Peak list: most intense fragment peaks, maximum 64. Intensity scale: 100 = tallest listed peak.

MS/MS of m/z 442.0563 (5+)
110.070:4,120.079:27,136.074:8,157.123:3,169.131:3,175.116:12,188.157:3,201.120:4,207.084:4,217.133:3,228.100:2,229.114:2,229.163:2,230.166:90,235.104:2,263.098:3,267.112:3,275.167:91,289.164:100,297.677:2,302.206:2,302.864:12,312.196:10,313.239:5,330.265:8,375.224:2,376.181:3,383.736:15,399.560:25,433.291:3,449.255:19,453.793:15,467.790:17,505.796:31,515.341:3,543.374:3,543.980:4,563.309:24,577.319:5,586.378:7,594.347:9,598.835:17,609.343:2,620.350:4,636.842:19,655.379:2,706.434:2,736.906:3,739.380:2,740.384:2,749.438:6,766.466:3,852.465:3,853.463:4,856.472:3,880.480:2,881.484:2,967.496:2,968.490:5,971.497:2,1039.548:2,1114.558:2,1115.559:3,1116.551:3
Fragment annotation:
y1 +R	175.116
y3++ +AK(tmt)	302.206
y4 +Y	766.466
y4++	383.736
y5++ +M	449.255
y6++ +L	505.796
y7++ +D	563.309
y8++ +F	636.842
y9+++ +K(tmt)	543.980
b3 +(tmt)-LD(-h2o)H	577.319
b3++	289.164
b4++ +K(tmt)	467.790
b4+++	312.196
b6++ +FD	598.835
b6+++	399.560
b7++ +L	655.379
y2-NH3	515.341
y3-NH3	586.378
y4-NH3	749.438
y4-NH3++	375.224
y5-NH3	880.480
internal DL-CO	201.120
internal DL	229.114
internal YA	235.104
internal FD	263.098
internal FDL	376.181
internal K(tmt)FD	620.350
Imm-H	110.070
Imm-F	120.079
Imm-Y	136.074
cleaved tag	230.166
y5-NH3 iso1	881.484
Candidate: (tmt)-LD(-h2o)HK(tmt)FDLMYAK(tmt)R
Probability: 85%
Molecular formula: C94[13C]12H167N22[15N]3O23S; Precursor mass error: -11.3 ppm; Share of listed intensity explained: 69%; Cleavages seen: 8 of 11; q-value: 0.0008; Order not shown by the fragments: L1-H3, A10-K11

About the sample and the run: Sample species: Mus musculus. Experimental condition: run type: fraction series; material: striatum; mixed conditions: vehicle + L-dopa and sitagliptin + L-dopa; fraction: fraction 05. The protein sample was treated with trypsin for digestion. Mass spectrometer: Orbitrap Exploris 240. Fragmentation method: HCD.